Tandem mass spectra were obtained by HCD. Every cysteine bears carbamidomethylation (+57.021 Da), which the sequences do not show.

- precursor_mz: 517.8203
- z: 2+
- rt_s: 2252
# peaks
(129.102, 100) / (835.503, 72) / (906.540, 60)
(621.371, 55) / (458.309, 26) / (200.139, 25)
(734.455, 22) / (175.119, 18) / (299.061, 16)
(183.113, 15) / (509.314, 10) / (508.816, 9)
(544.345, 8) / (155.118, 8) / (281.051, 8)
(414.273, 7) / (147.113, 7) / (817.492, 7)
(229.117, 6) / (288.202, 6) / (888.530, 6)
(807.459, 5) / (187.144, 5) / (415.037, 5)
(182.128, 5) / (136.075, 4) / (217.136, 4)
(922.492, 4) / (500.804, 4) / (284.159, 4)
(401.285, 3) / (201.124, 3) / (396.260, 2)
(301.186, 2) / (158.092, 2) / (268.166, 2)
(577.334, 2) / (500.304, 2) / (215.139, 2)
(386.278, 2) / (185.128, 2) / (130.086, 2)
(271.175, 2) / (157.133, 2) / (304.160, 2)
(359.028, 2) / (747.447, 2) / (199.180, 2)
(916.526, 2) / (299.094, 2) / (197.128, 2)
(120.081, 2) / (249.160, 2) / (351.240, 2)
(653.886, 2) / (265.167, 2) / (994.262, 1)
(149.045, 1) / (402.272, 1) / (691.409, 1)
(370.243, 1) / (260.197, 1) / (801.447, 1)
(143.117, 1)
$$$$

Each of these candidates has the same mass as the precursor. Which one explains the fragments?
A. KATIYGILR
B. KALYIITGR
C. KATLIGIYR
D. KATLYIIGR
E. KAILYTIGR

Answer: A
Totals of matched b and y ions: 13 for A, 4 for B, 8 for C, 10 for D and 4 for E.

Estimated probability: 0.99
Interpreted peaks: 136.075 is immonium Y | 158.092 is y1-NH3 | 175.119 is y1 | 182.128 is b2-H2O | 183.113 is b2-NH3 | 187.144 is TI-CO internal | 197.128 is TI-H2O internal | 200.139 is b2 | 215.139 is TI internal | 271.175 is y2-NH3 | 284.159 is b3-NH3 | 288.202 is y2 | 301.186 is b3 | 386.278 is a4 | 396.260 is b4-H2O | 401.285 is y3 | 414.273 is b4 | 458.309 is y4 | 508.816 is p-H2O 2+ | 509.314 is p-H2O 2+ 13C | 577.334 is b5 | 621.371 is y5 | 734.455 is y6 | 747.447 is b7 | 817.492 is y7-H2O | 835.503 is y7 | 888.530 is y8-H2O | 906.540 is y8